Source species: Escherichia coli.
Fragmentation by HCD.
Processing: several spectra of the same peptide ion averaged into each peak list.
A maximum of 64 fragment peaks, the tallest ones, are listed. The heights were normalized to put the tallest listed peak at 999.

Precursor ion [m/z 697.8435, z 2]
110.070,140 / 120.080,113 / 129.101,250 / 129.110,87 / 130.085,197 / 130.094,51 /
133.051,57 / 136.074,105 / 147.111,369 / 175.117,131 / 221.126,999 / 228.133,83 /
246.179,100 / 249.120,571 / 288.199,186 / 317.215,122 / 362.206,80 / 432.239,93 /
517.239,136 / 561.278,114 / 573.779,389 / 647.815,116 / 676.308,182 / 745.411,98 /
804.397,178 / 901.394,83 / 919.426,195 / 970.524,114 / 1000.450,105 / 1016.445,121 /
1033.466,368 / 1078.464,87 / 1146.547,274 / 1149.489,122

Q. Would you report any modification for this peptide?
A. No reportable modification.

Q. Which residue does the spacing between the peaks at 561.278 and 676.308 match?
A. With a residue mass of 115.027, aspartate (D) matches the gap of 115.030.

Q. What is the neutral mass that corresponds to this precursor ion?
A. 1393.672 Da, the result of (m/z minus 1.00728) times 2.

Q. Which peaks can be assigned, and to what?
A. 147.111: y1 +K, 246.179: y2 +V, 317.215: y3 +A, 432.239: y4 +D, 561.278: y5 +E, 676.308: y6 +D, 804.397: y7 +K, 919.426: y8 +D, 1033.466: y9 +N, 517.239: y9 2+, 1146.547: y10 +L, 573.779: y10 2+, 249.120: b2 +TF, 362.206: b3 +L, 1078.464: b9, 1149.489: b10 +A, 129.101: y1-H2O, 130.085: y1-NH3, 1016.445: y9-NH3, 221.126: a2, 228.133: internal-LN, 120.080: imm. F

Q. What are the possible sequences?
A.
  TFLNDKDEDAVK: 0.99